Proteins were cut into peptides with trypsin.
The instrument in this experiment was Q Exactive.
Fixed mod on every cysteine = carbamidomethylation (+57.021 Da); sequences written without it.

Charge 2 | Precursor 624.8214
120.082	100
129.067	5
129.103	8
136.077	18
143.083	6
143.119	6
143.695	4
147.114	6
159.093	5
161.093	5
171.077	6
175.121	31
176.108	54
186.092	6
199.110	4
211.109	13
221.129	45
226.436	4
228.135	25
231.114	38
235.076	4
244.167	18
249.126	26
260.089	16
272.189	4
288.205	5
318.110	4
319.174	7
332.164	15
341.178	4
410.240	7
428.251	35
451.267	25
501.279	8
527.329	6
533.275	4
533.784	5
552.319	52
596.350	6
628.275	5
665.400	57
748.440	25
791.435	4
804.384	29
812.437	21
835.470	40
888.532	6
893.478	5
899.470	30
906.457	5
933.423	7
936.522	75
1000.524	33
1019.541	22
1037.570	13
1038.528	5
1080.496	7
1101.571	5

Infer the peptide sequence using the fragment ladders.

The precursor m/z of 624.8214 at charge 2+ translates to a neutral mass of 1247.628 Da.

For the y series, read from the C-terminus and start from water plus a proton (19.018):
y1 175.121: +156.103 = R
y2 288.205: +113.084 = L/I
y3 451.267: +163.062 = Y
y4 552.319: +101.052 = T
y5 665.400: +113.081 = L/I
y6 812.437: +147.037 = M(+15.99)
y7 899.470: +87.033 = S
y8 1000.524: +101.054 = T
y9 1101.571: +101.047 = T
MH+ - last y ion: 147.06 = F

For the matched peptide, FTTSM[Oxidation]ITYIR, the calculated mass is 1247.622 Da. The masses do not tell L from I, so that choice is not read from the ladders.

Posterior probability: 99%
Peak identities: 120.082 [Imm-F], 136.077 [Imm-Y], 175.121 [y1], 221.129 [a2], 231.114 [b2-H2O], 235.076 [internal-SM[Oxidation]], 249.126 [b2], 288.205 [y2], 332.164 [b3-H2O], 451.267 [y3], 552.319 [y4], 665.400 [y5], 748.440 [y6-CH4SO], 812.437 [y6], 835.470 [y7-CH4SO], 899.470 [y7], 936.522 [y8-CH4SO], 1000.524 [y8], 1037.570 [y9-CH4SO], 1101.571 [y9]